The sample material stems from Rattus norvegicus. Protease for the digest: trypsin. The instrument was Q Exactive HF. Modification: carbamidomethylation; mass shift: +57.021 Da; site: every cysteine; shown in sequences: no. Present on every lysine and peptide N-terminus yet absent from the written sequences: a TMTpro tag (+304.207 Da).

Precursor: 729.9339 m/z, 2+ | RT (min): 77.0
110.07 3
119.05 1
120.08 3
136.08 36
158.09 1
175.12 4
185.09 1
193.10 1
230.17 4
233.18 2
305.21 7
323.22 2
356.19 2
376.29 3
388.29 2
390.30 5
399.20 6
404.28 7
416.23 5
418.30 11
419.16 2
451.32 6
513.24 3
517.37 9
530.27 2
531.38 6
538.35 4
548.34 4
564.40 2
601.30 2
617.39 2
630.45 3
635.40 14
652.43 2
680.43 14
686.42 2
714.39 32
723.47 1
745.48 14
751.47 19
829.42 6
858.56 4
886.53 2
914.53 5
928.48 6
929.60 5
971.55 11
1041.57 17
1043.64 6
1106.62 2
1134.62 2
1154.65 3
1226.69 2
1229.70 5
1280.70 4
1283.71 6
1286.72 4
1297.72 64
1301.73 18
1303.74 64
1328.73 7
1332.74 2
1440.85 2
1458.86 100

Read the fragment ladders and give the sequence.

A precursor at m/z 729.9339 with charge 2+ means a neutral mass of 1457.853 Da.

Start at 19.018 (water plus a proton) and follow the y series from the C-terminus:
y1 175.12: +156.10 = R
y? 416.23: +241.11 = a gap, left open
y? 530.27: +114.04 = N
y? 601.30: +71.03 = A
y? 714.39: +113.09 = L/I
y? 829.42: +115.03 = D
y? 928.48: +99.06 = V
y? 1041.57: +113.09 = L/I
Beyond the last y ion, up to the whole peptide (MH+): 417.29 = L/I with the terminal +304.21

b ladder (N-terminus first), start = proton (1.007):
b1 418.30: +417.29 = L/I with the terminal +304.21
b2 531.38: +113.08 = L/I
b3 630.45: +99.07 = V
b4 745.48: +115.03 = D
b5 858.56: +113.08 = L/I
b6 929.60: +71.04 = A
b7 1043.64: +114.04 = N

These singly charged ions give only part of the sequence: LLVDLAN<gap 241.11>R. Each L may be isoleucine.

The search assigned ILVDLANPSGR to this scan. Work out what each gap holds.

The gap of 241.11 is PSG, calculated 241.106.
Peptide mass: 1457.853 Da (calculated).

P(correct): 0.99
Interpreted peaks:
y1-NH3 158.09
y1 175.12
tag ion 305.21
a1 390.30
y4-NH3 399.20
y4 416.23
b1 418.30
y5-NH3 513.24
y5 530.27
b2 531.38
y6 601.30
b3 630.45
y7 714.39
b4 745.48
y8 829.42
b5 858.56
y9 928.48
b6 929.60
y10 1041.57
b7 1043.64
precursor 1458.86